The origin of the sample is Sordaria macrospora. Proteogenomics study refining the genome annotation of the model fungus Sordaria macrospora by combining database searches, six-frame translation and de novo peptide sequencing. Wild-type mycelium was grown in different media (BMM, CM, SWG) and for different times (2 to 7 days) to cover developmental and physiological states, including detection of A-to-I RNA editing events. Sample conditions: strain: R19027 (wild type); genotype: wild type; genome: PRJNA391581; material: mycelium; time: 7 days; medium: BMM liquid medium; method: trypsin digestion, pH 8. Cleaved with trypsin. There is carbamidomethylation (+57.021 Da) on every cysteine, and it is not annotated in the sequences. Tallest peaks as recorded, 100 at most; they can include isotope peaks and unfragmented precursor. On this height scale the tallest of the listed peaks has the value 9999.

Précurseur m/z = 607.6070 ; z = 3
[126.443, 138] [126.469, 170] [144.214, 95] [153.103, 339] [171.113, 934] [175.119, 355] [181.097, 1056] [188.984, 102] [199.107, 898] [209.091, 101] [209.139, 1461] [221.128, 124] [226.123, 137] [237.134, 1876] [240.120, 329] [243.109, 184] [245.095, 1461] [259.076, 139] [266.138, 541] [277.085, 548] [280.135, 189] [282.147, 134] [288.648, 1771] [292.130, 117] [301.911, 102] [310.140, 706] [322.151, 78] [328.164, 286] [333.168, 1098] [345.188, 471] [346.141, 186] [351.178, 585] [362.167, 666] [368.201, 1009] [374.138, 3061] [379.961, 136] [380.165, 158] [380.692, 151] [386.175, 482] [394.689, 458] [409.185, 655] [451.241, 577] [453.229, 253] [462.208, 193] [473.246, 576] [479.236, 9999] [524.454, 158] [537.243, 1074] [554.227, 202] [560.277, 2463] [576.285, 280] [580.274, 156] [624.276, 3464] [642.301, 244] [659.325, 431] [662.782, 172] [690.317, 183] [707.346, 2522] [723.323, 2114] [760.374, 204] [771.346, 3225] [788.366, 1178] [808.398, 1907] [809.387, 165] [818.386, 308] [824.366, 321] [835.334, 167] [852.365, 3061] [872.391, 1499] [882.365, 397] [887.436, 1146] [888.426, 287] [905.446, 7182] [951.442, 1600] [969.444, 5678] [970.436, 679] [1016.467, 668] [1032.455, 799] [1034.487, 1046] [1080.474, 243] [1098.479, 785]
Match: HVNQPM(ox)EPTFSQSM(ox)R
Est. probability: 0.99
Other candidates: none in contention
PTMs: oxidation on M6 and oxidation on M14
Theoretical neutral mass: 1819.7982 Da
Backbone bonds with an ion: 13 of 14
Source protein: dynamin GTPase (SMACR_08468, A0A8S8ZH50)
Species: Sordaria macrospora
Precursor neutral mass: 1819.799 Da
Order not shown by the fragments: H1-V2
Fragment matches:
b4: 479.236
y8-CH4SO: 905.446
y8: 969.444
y5: 624.276
y6: 771.346
internal PM(ox)E: 374.138
b7: 852.365
y6-CH4SO: 707.346
y5-CH4SO: 560.277
b6: 723.323
y7-CH4SO: 808.398
b2: 237.134
b5^2: 288.648
y8-H2O: 951.442
y7: 872.391
a2: 209.139
internal PM(ox): 245.095
b7-CH4SO: 788.366
b3-H2O: 333.168
y4: 537.243
internal PT-H2O: 181.097
y9-CH4SO: 1034.487
internal PT-CO: 171.113
internal PT: 199.107
b9-H2O: 1032.455
y9: 1098.479
b6^2: 362.167
y3: 409.185
b3: 351.178
a4: 451.241
y4-CH4SO: 473.246
internal M(ox)E: 277.085
y6^2: 386.175
y3-CH4SO: 345.188
b6-CH4SO: 659.325
y1: 175.119
b4^2: 240.120
a7: 824.366
b5: 576.285
y9-H2O: 1080.474
b4-NH3: 462.208
b5-NH3^2: 280.135
internal NQ: 243.109
y11-H2O^2: 662.782
b7-NH3: 835.334
internal M(ox)E-H2O: 259.076
y2: 322.151